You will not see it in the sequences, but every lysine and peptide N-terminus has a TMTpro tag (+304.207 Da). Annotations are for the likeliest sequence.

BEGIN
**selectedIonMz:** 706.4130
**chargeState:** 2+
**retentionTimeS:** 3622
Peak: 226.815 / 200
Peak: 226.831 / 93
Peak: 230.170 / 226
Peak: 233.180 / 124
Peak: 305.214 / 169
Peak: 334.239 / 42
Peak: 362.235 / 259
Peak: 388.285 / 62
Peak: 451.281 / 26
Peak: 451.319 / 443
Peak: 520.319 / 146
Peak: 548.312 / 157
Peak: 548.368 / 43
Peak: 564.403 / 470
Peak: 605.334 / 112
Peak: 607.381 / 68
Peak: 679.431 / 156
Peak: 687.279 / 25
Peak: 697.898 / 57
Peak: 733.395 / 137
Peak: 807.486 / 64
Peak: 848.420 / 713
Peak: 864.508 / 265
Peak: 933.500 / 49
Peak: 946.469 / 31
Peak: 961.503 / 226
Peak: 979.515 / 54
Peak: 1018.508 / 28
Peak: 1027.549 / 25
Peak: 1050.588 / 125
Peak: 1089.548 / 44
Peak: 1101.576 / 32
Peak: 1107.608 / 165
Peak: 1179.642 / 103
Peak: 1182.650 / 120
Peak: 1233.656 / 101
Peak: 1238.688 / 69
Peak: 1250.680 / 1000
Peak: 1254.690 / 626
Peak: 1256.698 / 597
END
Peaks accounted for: y1 +K at 451.319; y2 +L at 564.403; y3 +D at 679.431; y4 +Q at 807.486; y5 +G at 864.508; y6 +W at 1050.588; b1 +G at 362.235; b2 +W at 548.312; b3 +G at 605.334; b4 +Q at 733.395; b5 +D at 848.420; b6 +L at 961.503; a1 at 334.239; a2 at 520.319; parent-17^2 at 697.898; whole tag at 305.214
Candidate peptides:
1. GWGQDLK [very strong]
Formula: C52[13C]14H104N12[15N]4O17
Mass error: -0.1 ppm
Bond coverage: 6 of 6
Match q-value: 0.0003
Measured neutral mass: 1410.811 Da

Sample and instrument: The sample originates from Bdellovibrio bacteriovorus HD100. Sample details: strain: HD100 and K-12 MG1655; material: cell pellet; genotype: wild type; medium: Ca/HEPES buffer. Enzyme used for proteolysis: trypsin. Acquired on Orbitrap Fusion Lumos.